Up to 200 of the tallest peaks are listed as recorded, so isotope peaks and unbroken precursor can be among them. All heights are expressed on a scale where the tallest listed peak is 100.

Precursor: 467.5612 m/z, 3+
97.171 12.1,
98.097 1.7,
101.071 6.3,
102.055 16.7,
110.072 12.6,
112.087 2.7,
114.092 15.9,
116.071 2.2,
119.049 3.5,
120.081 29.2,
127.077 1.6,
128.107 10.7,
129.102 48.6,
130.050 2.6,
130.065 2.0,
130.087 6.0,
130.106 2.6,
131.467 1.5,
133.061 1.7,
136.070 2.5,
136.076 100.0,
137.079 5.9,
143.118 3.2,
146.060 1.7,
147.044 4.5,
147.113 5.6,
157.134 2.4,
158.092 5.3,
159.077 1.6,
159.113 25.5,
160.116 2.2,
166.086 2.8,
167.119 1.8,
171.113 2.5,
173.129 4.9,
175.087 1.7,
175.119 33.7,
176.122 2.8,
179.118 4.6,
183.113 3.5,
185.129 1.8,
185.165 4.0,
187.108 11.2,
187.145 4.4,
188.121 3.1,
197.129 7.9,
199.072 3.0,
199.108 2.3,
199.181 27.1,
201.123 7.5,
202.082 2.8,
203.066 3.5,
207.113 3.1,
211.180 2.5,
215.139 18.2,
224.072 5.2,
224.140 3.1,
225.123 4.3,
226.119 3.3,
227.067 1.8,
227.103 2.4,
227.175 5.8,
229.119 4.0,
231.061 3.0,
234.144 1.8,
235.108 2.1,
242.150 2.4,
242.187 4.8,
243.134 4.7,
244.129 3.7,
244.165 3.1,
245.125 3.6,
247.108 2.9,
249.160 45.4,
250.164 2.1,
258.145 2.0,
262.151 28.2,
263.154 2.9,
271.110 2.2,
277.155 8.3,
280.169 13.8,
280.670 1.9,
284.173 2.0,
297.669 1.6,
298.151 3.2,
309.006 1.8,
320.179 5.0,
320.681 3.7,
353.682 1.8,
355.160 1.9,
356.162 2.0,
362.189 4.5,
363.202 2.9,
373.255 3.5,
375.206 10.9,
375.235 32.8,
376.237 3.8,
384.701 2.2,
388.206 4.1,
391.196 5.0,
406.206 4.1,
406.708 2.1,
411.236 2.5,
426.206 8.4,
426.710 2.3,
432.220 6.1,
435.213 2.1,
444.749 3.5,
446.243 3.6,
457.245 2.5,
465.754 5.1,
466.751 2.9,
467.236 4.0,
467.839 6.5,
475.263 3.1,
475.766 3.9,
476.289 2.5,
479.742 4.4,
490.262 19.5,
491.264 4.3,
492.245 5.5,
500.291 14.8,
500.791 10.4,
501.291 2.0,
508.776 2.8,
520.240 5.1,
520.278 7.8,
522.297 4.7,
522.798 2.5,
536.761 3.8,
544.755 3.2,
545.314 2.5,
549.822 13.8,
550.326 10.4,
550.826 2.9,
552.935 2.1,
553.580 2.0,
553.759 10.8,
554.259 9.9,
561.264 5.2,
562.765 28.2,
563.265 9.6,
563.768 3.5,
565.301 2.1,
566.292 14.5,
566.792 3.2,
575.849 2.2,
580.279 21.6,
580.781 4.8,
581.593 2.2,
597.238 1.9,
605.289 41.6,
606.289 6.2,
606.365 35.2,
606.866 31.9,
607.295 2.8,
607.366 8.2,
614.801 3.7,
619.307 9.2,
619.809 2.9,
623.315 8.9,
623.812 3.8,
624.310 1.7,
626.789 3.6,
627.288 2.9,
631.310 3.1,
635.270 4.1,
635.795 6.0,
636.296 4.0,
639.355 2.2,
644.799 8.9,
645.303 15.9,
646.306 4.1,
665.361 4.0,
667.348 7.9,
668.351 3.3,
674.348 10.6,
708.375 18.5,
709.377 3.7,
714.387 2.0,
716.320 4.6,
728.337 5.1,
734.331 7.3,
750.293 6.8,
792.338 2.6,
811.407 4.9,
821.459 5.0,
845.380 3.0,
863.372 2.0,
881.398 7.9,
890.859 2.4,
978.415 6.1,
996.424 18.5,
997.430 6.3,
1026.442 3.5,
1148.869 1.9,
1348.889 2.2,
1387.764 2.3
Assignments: y1 (175.119) | y2 (262.151) | y3 (375.235) | y3^2 (188.121) | y4 (490.262) | y5 (605.289) | y6 (734.331) | y7 (881.398) | y8 (996.424) | y9^2 (562.765) | y10^2 (619.307) | b2 (277.155) | b4 (520.278) | b5 (667.348) | b8 (1026.442) | y1-NH3 (158.092) | y2-NH3 (245.125) | y3-H2O^2 (179.118) | y6-H2O (716.320) | y8-H2O (978.415) | y9-H2O^2 (553.759) | b9-H2O^2 (561.264) | a2 (249.160) | a5 (639.355) | LS-CO internal (173.129) | LS-H2O internal (183.113) | LS internal (201.123) | DD-CO internal (203.066) | DL internal (229.119) | DD internal (231.061) | IK internal (242.187) | KD internal (244.129) | KDF internal (391.196) | KDFE internal (520.240) | imm. E (102.055) | imm. R-NH3 (112.087) | imm. F (120.081) | imm. Y (136.076) | imm. Y 13C (137.079) | y1 13C (176.122) | a2 13C (250.164) | y2 13C (263.154) | y3 13C (376.237) | y4 13C (491.264) | y9-H2O^2 13C (554.259) | y9^2 13C (563.265) | y9^2 13C2 (563.768) | y5 13C (606.289) | y5 13C2 (607.295) | y10^2 13C (619.809) | b5 13C (668.351) | y8 13C (997.430)
Proposed sequence: YIKDFEDDLSR - 99%
Calculated mass: 1399.6620 Da
Precursor mass error: -0.1 ppm
Bonds covered: 10 of 10
Protein match: Eukaryotic translation initiation factor 3 subunit C (eIF3c, A1ZAX1)
Position in protein: 146-156
Organism: Drosophila melanogaster
Precursor neutral mass: 1399.662 Da
Order not fixed by the main ion series: none

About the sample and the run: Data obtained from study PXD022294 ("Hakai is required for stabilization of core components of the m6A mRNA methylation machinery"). Species: Drosophila melanogaster. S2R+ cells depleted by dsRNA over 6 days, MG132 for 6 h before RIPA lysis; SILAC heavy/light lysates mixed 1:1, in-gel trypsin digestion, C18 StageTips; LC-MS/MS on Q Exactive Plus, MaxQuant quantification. Sample conditions: strain: S2R+; material: cells; genotype: control knockdown (lacZ dsRNA). Proteins were subjected to digestion with trypsin. MS2 spectra: HCD, acquired on Q Exactive Plus.